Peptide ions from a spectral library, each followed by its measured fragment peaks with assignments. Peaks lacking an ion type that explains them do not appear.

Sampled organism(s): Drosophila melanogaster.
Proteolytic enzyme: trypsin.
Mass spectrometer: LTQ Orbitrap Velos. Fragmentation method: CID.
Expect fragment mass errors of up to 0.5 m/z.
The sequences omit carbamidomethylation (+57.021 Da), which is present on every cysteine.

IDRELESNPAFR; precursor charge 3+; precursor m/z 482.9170
245.77	405	y4^2
322.31	112	y2
378.75	128	b6^2
393.37	140	y3
394.30	51	y3 isotope
422.35	100	b7^2
490.31	999	y4
491.30	185	y4 isotope
604.38	99	y5
627.39	70	b5
667.56	91	y11^2
691.39	83	y6
756.40	152	b6
843.37	58	b7
940.46	65	b8-17
957.42	95	b8
958.38	55	b8 isotope
Conf.: very high

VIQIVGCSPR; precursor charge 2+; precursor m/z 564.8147
175.20	310	y1
341.39	288	b3
359.37	128	y3
449.88	406	y8-18^2
454.44	279	b4
458.86	350	y8^2
519.26	236	y4
525.41	138	a5
576.33	999	y5
593.47	172	b6-17
610.46	92	b6
675.42	629	y6
788.47	418	y7
857.51	109	b8
916.51	257	y8
Conf.: very high